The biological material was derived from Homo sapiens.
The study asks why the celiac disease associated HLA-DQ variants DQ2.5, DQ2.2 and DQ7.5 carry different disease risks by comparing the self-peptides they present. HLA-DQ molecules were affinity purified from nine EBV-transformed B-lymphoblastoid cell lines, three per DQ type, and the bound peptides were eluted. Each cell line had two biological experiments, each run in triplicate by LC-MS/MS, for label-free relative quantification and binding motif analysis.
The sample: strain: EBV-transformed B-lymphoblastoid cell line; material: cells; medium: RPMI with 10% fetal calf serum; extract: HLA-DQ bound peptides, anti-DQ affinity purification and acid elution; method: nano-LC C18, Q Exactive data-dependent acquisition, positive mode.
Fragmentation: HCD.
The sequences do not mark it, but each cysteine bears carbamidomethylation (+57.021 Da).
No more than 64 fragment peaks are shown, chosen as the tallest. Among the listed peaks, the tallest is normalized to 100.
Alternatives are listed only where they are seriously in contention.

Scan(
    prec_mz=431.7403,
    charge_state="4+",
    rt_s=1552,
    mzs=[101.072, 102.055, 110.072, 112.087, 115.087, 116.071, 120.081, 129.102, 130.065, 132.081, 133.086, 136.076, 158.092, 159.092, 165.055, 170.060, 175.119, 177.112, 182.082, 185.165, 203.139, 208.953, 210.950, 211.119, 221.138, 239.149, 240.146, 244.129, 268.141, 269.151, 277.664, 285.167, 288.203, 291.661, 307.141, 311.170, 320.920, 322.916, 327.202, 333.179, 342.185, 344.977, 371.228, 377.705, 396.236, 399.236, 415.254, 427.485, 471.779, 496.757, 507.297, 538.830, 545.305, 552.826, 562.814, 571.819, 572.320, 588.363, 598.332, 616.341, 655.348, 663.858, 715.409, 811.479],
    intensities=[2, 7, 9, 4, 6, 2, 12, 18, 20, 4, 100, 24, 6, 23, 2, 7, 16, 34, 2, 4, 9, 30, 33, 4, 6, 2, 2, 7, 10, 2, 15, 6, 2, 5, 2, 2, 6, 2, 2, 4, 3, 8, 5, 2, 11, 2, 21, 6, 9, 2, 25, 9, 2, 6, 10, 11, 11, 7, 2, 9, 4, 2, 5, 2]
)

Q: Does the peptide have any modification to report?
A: Yes. Reportable: cyclisation to pyroglutamate on the N-terminus.

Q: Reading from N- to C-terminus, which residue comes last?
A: R, arginine.

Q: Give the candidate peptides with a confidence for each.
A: (pyro)-QRKWEAARVAEQLR
Match probability: 0.99

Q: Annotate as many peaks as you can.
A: 101.072 imm Q; 102.055 imm E; 112.087 imm R-NH3; 158.092 y1-NH3; 159.092 imm W; 175.119 y1; 240.146 a2; 268.141 b2; 288.203 y2; 291.661 b4++; 396.236 b3; 399.236 y3-NH3; 427.485 precursor-NH3++++; 471.779 y8++; 496.757 b8-NH3++; 507.297 y9++; 545.305 y4; 562.814 y10-H2O++; 571.819 y10++; 572.320 y10++ 13C; 598.332 y5-H2O; 616.341 y5; 715.409 y6

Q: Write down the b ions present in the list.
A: b2, b3 and b4.

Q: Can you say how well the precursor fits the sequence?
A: Against the calculated m/z of 431.7392, the error is +2.5 ppm.

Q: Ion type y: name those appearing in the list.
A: y1, y2, y4, y5, y6, y8, y9 and y10.